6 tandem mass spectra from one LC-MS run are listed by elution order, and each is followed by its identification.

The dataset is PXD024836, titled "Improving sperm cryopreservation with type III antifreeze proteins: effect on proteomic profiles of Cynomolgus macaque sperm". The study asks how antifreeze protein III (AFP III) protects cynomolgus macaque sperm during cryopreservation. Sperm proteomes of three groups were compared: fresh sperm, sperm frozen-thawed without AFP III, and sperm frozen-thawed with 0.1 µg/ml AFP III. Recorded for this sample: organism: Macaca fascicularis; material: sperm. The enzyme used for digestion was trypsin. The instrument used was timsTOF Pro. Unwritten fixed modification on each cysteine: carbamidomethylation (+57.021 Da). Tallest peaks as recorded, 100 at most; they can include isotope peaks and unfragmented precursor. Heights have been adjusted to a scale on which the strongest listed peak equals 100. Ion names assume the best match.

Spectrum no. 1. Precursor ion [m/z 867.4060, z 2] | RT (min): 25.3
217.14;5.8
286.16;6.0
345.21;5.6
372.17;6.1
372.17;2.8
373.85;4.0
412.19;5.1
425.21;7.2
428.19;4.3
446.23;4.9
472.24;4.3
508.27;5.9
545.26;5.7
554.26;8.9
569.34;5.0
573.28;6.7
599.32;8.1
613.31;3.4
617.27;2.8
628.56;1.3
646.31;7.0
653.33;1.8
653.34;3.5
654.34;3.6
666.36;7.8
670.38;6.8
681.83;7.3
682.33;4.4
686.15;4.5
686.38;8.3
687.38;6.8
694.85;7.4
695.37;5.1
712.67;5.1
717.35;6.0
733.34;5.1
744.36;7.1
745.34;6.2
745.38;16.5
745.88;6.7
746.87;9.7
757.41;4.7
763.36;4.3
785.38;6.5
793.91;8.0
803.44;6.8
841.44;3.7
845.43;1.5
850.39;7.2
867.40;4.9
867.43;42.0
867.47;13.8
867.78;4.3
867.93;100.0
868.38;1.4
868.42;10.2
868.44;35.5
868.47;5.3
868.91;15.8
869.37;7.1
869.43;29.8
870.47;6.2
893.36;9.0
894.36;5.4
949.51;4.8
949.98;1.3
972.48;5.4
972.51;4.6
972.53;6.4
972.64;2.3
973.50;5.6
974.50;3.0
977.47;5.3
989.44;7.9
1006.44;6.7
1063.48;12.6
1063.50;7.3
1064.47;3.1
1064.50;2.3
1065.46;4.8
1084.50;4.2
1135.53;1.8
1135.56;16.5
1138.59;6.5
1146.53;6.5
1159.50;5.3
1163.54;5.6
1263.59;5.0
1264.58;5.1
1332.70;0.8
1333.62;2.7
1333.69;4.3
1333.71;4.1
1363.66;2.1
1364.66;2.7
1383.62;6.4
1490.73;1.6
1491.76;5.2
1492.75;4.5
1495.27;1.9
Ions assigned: 372.17 b3, 472.24 y4, 554.26 b5-H2O, 646.31 y6, 653.34 b6-H2O, 681.83 y13++, 682.33 y13++ isotope, 733.34 y7, 841.44 b8, 867.40 parent++, 893.36 y8, 894.36 y8 isotope, 989.44 y9-NH3, 1006.44 y9, 1063.48 y10, 1064.47 y10 isotope, 1263.59 y12, 1264.58 y12 isotope
Likeliest peptide: ANWVTVGICSSSSTHK (confidence 0.90)
Error: -13.2 ppm
Share of listed intensity explained: 15%
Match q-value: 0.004

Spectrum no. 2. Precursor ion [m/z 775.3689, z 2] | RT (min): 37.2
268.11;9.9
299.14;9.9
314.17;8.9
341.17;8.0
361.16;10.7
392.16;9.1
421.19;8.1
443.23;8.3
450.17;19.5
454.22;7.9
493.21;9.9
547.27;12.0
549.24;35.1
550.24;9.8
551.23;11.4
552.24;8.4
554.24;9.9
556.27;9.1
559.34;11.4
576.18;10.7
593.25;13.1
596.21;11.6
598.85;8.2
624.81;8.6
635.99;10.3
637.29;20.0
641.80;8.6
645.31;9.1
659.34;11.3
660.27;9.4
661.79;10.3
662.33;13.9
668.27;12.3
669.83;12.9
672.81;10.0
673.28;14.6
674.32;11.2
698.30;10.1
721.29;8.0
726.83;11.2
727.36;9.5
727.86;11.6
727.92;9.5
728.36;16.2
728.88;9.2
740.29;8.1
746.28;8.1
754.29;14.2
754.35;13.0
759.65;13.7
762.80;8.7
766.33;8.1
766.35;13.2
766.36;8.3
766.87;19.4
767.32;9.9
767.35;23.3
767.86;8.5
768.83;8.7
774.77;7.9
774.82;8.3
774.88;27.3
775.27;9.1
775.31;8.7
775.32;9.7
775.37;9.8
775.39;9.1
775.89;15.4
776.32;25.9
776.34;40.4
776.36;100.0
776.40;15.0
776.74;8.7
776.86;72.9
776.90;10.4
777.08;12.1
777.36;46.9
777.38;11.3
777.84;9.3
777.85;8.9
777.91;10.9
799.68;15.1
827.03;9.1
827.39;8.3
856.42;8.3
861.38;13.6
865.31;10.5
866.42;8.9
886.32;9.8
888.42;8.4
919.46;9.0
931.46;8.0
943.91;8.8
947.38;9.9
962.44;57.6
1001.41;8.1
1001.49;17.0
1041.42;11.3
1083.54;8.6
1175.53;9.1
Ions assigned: 450.17 y3, 549.24 y4, 637.29 y10-NH3++, 645.31 y5-NH3, 662.33 y5, 672.81 y11-NH3++, 766.36 parent-H2O++, 766.87 parent-NH3++, 775.37 parent++, 888.42 b8, 962.44 y7, 1001.49 b9, 1083.54 b10-NH3
Likeliest peptide: STAVTQWNLVCDR (confidence 0.90)
Error: -7.9 ppm
Share of listed intensity explained: 17%
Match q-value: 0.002

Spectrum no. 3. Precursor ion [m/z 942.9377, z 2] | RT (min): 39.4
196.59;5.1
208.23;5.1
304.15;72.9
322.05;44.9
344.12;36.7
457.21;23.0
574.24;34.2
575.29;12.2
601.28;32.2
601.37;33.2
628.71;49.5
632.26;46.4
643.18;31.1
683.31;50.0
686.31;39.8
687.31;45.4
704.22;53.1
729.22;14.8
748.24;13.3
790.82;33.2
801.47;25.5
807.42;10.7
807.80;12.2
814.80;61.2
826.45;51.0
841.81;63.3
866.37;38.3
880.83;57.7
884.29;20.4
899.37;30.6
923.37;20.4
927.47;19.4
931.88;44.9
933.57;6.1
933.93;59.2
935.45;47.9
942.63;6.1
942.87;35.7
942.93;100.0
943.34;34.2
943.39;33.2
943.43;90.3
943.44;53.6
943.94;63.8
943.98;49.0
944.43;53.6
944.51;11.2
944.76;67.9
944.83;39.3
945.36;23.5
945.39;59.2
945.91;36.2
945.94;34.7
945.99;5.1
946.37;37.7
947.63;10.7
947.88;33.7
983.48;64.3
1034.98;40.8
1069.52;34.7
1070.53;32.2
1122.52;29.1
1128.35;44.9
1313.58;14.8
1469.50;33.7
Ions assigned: 457.21 y3, 686.31 y5, 687.31 b6, 933.93 parent-H2O++, 942.93 parent++, 943.43 parent++ isotope, 943.94 parent++ 2nd isotope, 1069.52 y9, 1070.53 y9 isotope, 1313.58 y11
Likeliest peptide: IESLEDEGNIVTQM(+15.99)YK (confidence 0.90)
Error: -11.4 ppm
Share of listed intensity explained: 21%
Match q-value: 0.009

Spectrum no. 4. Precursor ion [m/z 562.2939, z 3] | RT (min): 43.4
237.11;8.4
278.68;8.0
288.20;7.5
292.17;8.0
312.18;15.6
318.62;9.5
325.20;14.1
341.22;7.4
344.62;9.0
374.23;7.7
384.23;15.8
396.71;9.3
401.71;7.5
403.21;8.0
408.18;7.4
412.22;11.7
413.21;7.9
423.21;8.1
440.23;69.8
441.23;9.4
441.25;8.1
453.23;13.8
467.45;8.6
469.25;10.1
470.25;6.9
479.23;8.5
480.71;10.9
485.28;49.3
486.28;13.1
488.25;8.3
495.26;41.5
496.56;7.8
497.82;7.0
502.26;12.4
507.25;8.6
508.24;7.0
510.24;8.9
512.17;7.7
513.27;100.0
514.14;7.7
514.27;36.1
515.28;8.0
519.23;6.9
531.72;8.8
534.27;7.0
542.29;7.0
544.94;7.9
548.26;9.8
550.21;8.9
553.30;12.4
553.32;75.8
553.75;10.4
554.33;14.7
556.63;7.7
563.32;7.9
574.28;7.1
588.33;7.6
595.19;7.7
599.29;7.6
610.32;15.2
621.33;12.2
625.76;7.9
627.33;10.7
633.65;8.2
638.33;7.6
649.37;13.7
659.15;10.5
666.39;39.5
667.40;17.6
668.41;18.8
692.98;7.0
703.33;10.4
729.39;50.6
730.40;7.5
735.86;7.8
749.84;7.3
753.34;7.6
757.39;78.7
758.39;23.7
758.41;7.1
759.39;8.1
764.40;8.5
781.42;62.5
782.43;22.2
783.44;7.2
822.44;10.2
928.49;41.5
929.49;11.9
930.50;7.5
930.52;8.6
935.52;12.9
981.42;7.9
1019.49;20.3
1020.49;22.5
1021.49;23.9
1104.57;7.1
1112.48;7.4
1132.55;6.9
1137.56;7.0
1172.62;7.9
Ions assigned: 312.18 y2, 325.20 b3, 384.23 a4, 412.22 b4, 423.21 y3-NH3, 440.23 y3, 441.23 y3 isotope, 470.25 int. DLLQ, 485.28 a5, 486.28 a5 isotope, 495.26 b5-H2O, 510.24 b9++, 513.27 b5, 514.27 b5 isotope, 515.28 b5 2nd isotope, 553.32 y4, 554.33 y4 isotope, 556.63 parent-NH3+++, 610.32 b6, 649.37 y5-NH3, 666.39 y5, 667.40 y5 isotope, 729.39 y12++, 757.39 b7, 758.39 b7 isotope, 759.39 b7 2nd isotope, 764.40 y6-NH3, 781.42 y6, 928.49 y7, 929.49 y7 isotope, 930.50 y7 2nd isotope, 1019.49 b9, 1020.49 b9 isotope, 1021.49 b9 2nd isotope, 1132.55 b10, 1172.62 y9
Likeliest peptide: ARPSTPFFDLLQHR (confidence 0.99)
Error: -14.6 ppm
Share of listed intensity explained: 63%
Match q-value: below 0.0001

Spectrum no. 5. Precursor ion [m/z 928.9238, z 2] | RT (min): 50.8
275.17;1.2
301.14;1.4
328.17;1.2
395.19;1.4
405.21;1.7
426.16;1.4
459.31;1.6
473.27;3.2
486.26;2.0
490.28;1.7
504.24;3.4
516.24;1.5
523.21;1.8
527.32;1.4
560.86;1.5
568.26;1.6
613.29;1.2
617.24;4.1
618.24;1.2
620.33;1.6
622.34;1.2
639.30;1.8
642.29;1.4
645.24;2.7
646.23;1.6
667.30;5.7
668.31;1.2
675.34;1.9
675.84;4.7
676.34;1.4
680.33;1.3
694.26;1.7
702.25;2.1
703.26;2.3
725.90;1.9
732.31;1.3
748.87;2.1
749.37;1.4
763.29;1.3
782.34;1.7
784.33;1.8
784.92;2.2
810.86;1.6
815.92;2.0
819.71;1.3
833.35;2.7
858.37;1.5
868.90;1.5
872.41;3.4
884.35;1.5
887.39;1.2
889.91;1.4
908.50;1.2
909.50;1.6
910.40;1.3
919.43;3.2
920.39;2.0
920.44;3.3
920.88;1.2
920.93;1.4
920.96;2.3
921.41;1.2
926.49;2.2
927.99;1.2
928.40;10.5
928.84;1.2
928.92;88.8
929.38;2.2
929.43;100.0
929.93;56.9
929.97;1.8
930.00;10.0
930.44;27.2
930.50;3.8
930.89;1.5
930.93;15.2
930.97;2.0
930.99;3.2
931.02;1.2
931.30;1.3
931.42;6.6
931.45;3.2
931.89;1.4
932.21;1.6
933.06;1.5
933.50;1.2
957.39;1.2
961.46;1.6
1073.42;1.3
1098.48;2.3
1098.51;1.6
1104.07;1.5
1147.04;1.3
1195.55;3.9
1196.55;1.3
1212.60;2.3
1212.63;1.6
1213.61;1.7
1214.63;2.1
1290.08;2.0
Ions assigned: 275.17 y3, 473.27 y5, 617.24 a5, 618.24 a5 isotope, 620.33 y6, 645.24 b5, 675.34 y13++, 702.25 b6, 732.31 b13-H2O++, 748.87 y14++, 749.37 y14++ isotope, 928.92 parent++, 929.43 parent++ isotope, 929.93 parent++ 2nd isotope, 930.44 parent++ 3rd isotope, 1212.63 y12
Likeliest peptide: DNMFHGLGTYTFPTGAK (confidence 0.90)
Error: -12.5 ppm
Share of listed intensity explained: 61%
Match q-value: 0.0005

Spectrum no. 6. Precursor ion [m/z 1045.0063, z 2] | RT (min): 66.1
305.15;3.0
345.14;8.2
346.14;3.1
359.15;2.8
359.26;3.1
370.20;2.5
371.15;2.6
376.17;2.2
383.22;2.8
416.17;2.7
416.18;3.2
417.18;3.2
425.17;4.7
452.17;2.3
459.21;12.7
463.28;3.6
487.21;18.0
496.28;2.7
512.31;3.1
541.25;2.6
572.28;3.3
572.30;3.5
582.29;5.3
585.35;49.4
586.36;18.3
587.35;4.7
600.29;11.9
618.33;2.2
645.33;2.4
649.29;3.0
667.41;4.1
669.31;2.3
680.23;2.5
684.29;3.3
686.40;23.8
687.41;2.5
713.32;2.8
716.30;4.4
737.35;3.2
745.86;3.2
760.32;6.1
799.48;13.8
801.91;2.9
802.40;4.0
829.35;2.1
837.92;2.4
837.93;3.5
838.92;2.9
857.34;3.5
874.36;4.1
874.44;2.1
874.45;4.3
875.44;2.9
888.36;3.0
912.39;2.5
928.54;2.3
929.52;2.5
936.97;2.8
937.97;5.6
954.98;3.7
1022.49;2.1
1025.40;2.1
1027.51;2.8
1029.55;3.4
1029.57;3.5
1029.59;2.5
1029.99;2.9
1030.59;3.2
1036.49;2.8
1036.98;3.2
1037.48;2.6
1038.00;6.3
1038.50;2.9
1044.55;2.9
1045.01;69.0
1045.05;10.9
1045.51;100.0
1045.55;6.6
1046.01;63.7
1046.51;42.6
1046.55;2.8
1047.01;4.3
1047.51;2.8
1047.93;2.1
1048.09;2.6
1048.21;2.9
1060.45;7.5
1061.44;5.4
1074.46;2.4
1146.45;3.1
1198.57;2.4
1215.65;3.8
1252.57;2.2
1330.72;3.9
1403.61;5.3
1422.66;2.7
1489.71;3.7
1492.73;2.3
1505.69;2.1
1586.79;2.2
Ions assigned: 345.14 b3, 359.26 y3, 416.18 b4, 459.21 a5, 487.21 b5, 572.30 a6, 582.29 b6-H2O, 585.35 y5, 586.36 y5 isotope, 600.29 b6, 686.40 y6, 687.41 y6 isotope, 760.32 b7, 799.48 y7, 801.91 y13++, 857.34 b8-NH3, 874.36 b8, 928.54 y8, 936.97 y16++, 1029.57 y9, 1036.49 parent-NH3++, 1045.01 parent++, 1045.51 parent++ isotope, 1046.01 parent++ 2nd isotope, 1046.51 parent++ 3rd isotope, 1060.45 b9, 1215.65 y10, 1403.61 b12, 1489.71 y12
Likeliest peptide: SEQAALCNWTELTPEVLK (confidence 0.99)
Error: -10.4 ppm
Share of listed intensity explained: 69%
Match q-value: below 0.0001